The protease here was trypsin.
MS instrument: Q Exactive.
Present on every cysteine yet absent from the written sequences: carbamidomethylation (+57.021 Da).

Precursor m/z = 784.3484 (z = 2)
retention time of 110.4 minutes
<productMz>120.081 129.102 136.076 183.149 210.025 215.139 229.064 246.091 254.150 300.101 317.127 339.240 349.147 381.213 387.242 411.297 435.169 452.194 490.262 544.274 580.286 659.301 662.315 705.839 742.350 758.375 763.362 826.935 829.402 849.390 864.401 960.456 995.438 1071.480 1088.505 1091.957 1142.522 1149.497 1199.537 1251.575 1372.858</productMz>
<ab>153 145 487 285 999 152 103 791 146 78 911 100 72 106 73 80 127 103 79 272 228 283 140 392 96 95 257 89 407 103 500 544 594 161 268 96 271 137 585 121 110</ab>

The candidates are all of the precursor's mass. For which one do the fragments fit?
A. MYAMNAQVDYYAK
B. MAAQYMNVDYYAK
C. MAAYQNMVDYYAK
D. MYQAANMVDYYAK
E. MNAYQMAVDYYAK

E; MNAYQMAVDYYAK. The matched b and y ions number 4 for A, 4 for B, 4 for C, 4 for D and 10 for E.

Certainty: very high, 99%
Fragment assignments: 317.127 = b(3)+, 246.091 = b(2)+, 960.456 = y(8)+, 136.076 = imm. Y, 829.402 = y(7)+, 659.301 = y(5)+, 544.274 = y(4)+, 1088.505 = y(9)+, 1071.480 = y(9)-NH3+, 129.102 = y(1)-H2O+, 1251.575 = y(10)+, 381.213 = y(3)+, 229.064 = b(2)-NH3+, 758.375 = y(6)+, 300.101 = b(3)-NH3+, 349.147 = internal NAY
Likely interfering peptide: VGPLGFMTTGDEVSR (2+), giving 254.150 = b(3)+, 490.262 = y(4)+, 864.401 = y(8)+, 995.438 = y(9)+, 1199.537 = y(11)+